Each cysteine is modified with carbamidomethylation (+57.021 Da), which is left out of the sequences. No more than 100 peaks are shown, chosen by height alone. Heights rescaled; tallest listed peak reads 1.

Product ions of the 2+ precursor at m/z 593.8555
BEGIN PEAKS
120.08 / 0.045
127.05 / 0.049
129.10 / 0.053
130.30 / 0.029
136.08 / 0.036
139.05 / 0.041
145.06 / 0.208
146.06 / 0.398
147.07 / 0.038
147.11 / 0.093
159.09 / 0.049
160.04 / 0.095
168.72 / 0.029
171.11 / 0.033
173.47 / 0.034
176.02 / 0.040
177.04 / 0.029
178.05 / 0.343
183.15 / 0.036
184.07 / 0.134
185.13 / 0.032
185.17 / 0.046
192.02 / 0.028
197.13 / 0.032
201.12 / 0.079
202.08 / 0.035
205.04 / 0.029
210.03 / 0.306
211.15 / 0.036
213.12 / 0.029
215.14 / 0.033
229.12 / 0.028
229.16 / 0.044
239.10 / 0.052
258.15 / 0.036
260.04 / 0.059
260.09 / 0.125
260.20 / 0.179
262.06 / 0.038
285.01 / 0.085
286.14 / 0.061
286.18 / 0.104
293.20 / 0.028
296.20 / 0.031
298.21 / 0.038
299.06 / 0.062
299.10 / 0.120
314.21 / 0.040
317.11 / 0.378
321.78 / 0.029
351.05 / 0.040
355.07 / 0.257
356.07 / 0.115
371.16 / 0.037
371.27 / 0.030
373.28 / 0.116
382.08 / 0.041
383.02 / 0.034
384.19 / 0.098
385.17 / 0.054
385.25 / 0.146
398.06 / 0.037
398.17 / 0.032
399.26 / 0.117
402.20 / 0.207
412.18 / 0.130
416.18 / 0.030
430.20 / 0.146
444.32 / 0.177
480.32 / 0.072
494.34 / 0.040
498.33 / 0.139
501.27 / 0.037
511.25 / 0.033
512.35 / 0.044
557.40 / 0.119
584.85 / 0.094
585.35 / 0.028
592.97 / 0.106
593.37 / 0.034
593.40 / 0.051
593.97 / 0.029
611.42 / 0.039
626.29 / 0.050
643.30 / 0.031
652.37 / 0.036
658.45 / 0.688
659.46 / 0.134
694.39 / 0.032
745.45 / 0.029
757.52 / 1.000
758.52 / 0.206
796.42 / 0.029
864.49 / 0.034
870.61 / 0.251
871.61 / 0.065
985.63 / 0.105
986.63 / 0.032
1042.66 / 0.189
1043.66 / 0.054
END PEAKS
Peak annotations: 147.11 [y_1 +K], 260.20 [y_2 +L], 373.28 [y_3 +I], 444.32 [y_4 +A], 557.40 [y_5 +I], 658.45 [y_6 +T], 757.52 [y_7 +V], 870.61 [y_8 +I], 985.63 [y_9 +D], 1042.66 [y_10 +G], 145.06 [b_2 +GS], 202.08 [b_3 +G], 317.11 [b_4 +D], 430.20 [b_5 +I], 129.10 [y_1-H2O], 127.05 [b_2-H2O], 184.07 [b_3-H2O], 299.10 [b_4-H2O], 412.18 [b_5-H2O], 511.25 [b_6-H2O], 796.42 [b_9-H2O], 402.20 [a_5], 584.85 [precursor-H2O++], 185.13 [internal IA], 197.13 [internal TI-H2O], 201.12 [internal VT], 215.14 [internal TI], 229.12 [internal DI], 260.09 [internal SGD], 286.14 [internal GDI], 286.18 [internal TIA], 296.20 [internal IVT-H2O], 298.21 [internal IAI], 314.21 [internal IVT], 385.25 [internal VTIA], 399.26 [internal TIAI], 585.35 [precursor-H2O++ iso1], 659.46 [y_6 iso1], 758.52 [y_7 iso1], 871.61 [y_8 iso1], 986.63 [y_9 iso1], 1043.66 [y_10 iso1]
Plausible peptides:
- GSGDIVTIAILK (very strong, 99%)
Chemical formula: C53H95N13O17 | Theoretical neutral mass: 1185.6969 Da | Bond coverage: 10 of 11 | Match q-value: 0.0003 | Protein match: Large ribosomal subunit protein uL15 (rplO, Q1Q158) | Protein's organism: Kuenenia stuttgartiensis | Neutral mass: 1185.696 Da

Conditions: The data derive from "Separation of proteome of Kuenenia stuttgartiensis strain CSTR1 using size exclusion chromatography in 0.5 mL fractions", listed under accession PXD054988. Sample from Candidatus Kuenenia stuttgartensis. Cell extract of the anammox bacterium Kuenenia stuttgartiensis strain CSTR1 was separated by size exclusion chromatography into 0.5 mL fractions. Each fraction and the crude extract were analysed by shotgun proteomics to map protein elution profiles. Sample details: run type: fraction series; strain: CSTR1; material: cell extract; extract: size exclusion fraction F4 (0.5 mL); fraction: F4. The protein sample was treated with trypsin for digestion. How were the spectra acquired? On Orbitrap Fusion, using HCD.